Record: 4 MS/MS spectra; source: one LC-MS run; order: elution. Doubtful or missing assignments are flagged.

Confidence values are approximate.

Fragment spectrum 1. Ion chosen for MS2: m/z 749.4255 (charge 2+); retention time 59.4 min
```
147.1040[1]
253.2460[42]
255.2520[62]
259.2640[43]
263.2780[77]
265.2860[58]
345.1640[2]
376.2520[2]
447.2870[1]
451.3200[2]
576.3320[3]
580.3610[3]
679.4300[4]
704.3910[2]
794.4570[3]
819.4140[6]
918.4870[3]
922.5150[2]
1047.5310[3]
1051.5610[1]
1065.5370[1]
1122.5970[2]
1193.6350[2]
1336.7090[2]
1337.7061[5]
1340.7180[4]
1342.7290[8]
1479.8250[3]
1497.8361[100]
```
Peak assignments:
451.3200 y1
580.3610 y2
679.4300 y3
794.4570 y4
922.5150 y5
1051.5610 y6
1122.5970 y7
376.2520 b1
447.2870 b2
576.3320 b3
704.3910 b4
819.4140 b5
918.4870 b6
1047.5310 b7
1497.8361 precursor
Peptide: (+304.21)-AAEQDVEK(+304.21)
Match confidence: very likely, 90%
Precursor mass error: +2.2 ppm
Explained intensity: 31%
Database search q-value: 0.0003
Observed mass: 1496.836 Da
Termini: one end was not made by the enzyme
Order not shown by the fragments: none

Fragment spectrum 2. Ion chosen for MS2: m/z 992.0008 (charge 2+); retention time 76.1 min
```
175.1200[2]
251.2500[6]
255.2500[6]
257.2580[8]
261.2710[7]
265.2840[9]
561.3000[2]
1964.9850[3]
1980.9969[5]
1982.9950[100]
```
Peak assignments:
175.1200 y1
561.3000 y5
1982.9950 precursor
Peptide: (+304.21)-TNGETTTQGLDGLSER
Match confidence: toss-up, 60%
Observed mass: 1981.987 Da

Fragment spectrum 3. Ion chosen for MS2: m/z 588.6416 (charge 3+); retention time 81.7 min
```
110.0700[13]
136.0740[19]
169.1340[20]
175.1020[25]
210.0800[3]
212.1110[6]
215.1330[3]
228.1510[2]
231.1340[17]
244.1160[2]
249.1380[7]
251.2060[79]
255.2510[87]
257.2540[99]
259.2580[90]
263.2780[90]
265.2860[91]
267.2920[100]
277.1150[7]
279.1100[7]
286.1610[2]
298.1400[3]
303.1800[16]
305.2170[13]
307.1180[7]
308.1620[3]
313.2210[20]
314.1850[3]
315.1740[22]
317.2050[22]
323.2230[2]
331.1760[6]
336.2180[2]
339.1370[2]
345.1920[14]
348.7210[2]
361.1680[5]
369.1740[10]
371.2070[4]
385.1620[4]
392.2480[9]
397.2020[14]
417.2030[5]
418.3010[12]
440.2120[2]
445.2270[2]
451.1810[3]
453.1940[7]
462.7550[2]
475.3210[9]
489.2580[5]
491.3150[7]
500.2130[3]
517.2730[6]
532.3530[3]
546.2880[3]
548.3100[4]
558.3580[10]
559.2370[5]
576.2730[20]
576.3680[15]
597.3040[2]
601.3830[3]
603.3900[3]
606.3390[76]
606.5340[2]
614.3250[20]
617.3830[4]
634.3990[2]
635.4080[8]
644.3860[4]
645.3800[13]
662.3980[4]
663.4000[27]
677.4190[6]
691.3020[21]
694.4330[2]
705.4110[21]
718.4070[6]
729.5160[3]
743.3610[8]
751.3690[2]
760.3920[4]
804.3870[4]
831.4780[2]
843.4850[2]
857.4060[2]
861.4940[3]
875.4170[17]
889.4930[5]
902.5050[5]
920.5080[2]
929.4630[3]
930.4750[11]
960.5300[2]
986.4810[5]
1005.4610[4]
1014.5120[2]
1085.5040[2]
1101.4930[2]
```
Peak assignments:
576.2730 y5
691.3020 y6
804.3870 y7
875.4170 y8
418.3010 b1
475.3210 b2
576.3680 b3
663.4000 b4
889.4930 b6
960.5300 b7
857.4060 y8-H2O
558.3580 b3-H2O
635.4080 a4
305.2170 tag ion
Peptide: (+304.21)-LGTSPEAIDSAENR
Match confidence: very likely, 90%
Precursor mass error: +0.4 ppm
Explained intensity: 12%
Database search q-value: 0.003
Observed mass: 1762.903 Da
Termini: one end was not made by the enzyme
Order not shown by the fragments: P5-E6, S10-R14

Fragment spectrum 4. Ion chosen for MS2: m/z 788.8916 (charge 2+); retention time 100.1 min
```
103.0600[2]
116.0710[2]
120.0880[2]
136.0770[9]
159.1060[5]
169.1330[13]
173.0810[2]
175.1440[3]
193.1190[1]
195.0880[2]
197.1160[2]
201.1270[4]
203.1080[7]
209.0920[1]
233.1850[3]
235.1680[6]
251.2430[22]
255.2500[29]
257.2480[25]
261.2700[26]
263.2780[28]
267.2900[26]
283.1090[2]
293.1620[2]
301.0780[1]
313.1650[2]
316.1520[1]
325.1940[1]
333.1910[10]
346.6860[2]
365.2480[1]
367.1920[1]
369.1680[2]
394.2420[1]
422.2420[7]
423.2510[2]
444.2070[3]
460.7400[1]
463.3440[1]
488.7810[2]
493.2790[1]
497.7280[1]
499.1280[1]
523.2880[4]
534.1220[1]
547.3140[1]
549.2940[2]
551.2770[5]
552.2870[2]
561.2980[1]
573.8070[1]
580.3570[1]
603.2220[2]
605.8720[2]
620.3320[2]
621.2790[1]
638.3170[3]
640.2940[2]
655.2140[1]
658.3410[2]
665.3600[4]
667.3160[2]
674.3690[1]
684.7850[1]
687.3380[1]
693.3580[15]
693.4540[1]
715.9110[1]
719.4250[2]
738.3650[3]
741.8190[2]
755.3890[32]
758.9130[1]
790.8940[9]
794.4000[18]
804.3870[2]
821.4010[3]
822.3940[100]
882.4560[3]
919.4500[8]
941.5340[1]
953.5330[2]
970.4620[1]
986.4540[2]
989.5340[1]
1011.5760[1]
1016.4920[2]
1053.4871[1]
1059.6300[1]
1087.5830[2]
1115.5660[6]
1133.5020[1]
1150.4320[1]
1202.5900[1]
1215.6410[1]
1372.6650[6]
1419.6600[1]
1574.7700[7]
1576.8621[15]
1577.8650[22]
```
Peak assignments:
561.2980 y5
658.3410 y6
755.3890 y7
693.3580 b4
822.3940 b5
919.4500 b6
1016.4920 b7
1115.5660 b8
1372.6650 b10
316.1520 y3-H2O
444.2070 y4-H2O
738.3650 y7-NH3
804.3870 b5-H2O
665.3600 a4
794.4000 a5
422.2420 int PPVQ
638.3170 int PPVQES
136.0770 Imm-Y
Peptide: (+304.21)-AD(-18.01)GYEPPVQESV
Match confidence: very likely, 85%
Precursor mass error: -3.5 ppm
Explained intensity: 38%
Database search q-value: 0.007
Observed mass: 1575.769 Da
Order not shown by the fragments: A1-Y4, Q9-E10, S11-V12

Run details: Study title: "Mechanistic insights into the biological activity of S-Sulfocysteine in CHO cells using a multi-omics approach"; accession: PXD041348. Sample species: Cricetulus griseus. The sample: run type: fraction series; strain: CHO-K1 GS; material: cells; extract: tryptic peptides, high pH reversed-phase fraction; fraction: fraction 1. For digestion, trypsin was used. MS/MS acquired on timsTOF Pro.